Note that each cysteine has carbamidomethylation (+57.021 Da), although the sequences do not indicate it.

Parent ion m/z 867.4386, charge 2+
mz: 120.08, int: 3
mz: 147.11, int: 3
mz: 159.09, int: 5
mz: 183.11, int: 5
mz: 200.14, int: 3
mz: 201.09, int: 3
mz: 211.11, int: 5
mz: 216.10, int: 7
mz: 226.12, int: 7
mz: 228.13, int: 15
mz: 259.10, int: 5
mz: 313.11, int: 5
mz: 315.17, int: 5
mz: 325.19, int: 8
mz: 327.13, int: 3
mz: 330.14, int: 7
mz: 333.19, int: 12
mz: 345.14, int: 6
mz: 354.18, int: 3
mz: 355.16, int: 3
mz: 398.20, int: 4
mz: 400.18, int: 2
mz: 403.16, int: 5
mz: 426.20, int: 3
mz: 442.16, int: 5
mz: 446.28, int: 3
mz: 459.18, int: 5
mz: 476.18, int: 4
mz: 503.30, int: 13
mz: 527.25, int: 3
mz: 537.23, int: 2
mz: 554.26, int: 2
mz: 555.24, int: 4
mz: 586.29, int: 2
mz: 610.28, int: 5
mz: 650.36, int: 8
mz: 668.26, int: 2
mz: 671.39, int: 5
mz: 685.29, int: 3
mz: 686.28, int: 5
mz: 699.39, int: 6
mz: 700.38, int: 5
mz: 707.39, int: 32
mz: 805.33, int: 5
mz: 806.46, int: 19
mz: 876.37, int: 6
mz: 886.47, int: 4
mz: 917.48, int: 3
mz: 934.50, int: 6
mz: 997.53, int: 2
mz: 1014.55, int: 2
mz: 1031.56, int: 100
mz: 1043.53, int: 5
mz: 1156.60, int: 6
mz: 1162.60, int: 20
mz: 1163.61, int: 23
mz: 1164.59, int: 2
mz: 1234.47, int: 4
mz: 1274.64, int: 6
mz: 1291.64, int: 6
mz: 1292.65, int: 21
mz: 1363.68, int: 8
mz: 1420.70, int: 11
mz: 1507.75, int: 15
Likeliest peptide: LNSGAEMPQVGFGLWK
How sure: 0.99
Mods: none
Chemical formula: C79H120N20O22S
Cleavages seen: 13 of 15
Protein match: NADP-dependent oxidoreductase domain-containing protein (SMACR_04649, A0A8S8ZGR5)
Organism: Sordaria macrospora
Stretches of unproven order: L1-N2, G4-A5
Peaks accounted for: 147.11 y1, 333.19 y2, 446.28 y3, 503.30 y4, 650.36 y5, 707.39 y6, 806.46 y7, 934.50 y8, 1031.56 y9, 1162.60 y10, 1291.64 y11, 228.13 b2, 315.17 b3, 917.48 y8-NH3, 211.11 b2-NH3, 354.18 b4-H2O, 355.16 b4-NH3, 426.20 b5-NH3, 554.26 b6-H2O, 555.24 b6-NH3, 685.29 b7-H2O, 686.28 b7-NH3, 200.14 a2, 201.09 internal-AE, 216.10 internal-SGA, 226.12 internal-PQ, 259.10 internal-NSG, 325.19 internal-PQV, 330.14 internal-NSGA, 345.14 internal-SGAE, 120.08 immonium F, 159.09 immonium W, 1163.61 y10 iso1
Likely interfering peptide: LFEFLHAQGIIVDNEAENEEER, 3+, precursor 868.08. Ions: 805.33 y6, 876.37 y7, 1043.53 b9, 1234.47 y10

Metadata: Taxonomy: Sordaria macrospora. Recorded for this sample: strain: R19027 (wild type); genotype: wild type; genome: PRJNA391581; material: mycelium; time: 7 days; medium: BMM liquid medium; method: trypsin digestion, pH 8. For digestion, trypsin was used.